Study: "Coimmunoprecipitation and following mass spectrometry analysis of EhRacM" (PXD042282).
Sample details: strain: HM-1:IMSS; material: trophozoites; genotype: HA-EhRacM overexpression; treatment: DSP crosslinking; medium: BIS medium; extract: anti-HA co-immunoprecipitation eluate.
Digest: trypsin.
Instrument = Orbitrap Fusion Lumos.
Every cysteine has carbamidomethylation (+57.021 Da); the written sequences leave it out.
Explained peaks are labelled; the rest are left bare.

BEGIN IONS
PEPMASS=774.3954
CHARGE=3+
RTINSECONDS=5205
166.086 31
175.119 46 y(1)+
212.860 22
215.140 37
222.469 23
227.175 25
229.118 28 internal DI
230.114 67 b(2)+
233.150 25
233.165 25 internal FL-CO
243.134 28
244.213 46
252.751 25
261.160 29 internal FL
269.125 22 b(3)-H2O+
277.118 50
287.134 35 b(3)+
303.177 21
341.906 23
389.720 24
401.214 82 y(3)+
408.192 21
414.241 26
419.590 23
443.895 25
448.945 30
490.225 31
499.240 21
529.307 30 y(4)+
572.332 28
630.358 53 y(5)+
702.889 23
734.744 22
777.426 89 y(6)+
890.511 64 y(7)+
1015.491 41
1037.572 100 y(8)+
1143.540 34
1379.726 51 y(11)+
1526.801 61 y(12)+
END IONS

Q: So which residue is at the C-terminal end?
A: Arginine, R.

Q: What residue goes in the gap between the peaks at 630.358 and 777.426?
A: The separation is 147.068, consistent with phenylalanine (F) at residue mass 147.068.

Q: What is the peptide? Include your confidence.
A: TQGTM[+15.9949]FLFNDIFIFTKPER 0.99

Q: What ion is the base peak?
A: The peak at m/z 1037.572 is y(8)+: the last 8 residues (FIFTKPER), charge 1+.

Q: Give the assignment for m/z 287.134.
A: The ion observed at m/z 287.134 is b(3)+. It represents the first 3 residues (TQG), charge 1+.